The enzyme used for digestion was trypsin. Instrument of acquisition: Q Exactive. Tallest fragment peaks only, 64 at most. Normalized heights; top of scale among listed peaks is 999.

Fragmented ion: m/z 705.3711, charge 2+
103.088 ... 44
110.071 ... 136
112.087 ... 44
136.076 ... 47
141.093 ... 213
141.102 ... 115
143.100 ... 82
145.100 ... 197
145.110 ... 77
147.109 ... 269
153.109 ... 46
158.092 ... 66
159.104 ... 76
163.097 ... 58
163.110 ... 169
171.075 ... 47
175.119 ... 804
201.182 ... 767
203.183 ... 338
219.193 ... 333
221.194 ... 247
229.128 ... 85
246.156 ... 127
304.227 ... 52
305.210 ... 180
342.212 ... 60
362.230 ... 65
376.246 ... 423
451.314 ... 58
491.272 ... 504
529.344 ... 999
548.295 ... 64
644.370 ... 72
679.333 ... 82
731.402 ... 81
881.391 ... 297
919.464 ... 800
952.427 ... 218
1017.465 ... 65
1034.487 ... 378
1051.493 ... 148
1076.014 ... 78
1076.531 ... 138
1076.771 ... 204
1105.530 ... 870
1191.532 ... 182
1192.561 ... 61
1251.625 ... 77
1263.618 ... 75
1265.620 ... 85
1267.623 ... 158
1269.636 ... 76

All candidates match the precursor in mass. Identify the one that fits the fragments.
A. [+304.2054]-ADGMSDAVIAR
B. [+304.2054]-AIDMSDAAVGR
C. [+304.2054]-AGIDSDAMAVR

Candidate A. Matching the b and y ions to the spectrum gives 14 for A, 3 for B and 3 for C.

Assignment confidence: secure, 99%
Peak assignments: 529.34 (y(5)); 175.12 (y(1)); 919.46 (y(9)); 491.27 (b(2)); 376.25 (b(1)); 1034.49 (y(10)); 881.39 (b(6)); 952.43 (b(7)); 305.21 (tag ion); 1051.49 (b(8)); 246.16 (y(2)); 229.13 (y(2)-NH3); 679.33 (b(4)); 731.40 (y(7)); 644.37 (y(6)); 158.09 (y(1)-NH3); 1017.47 (y(10)-NH3); 548.30 (b(3)); 342.21 (y(3)-NH3); 112.09 (R-NH3 immonium)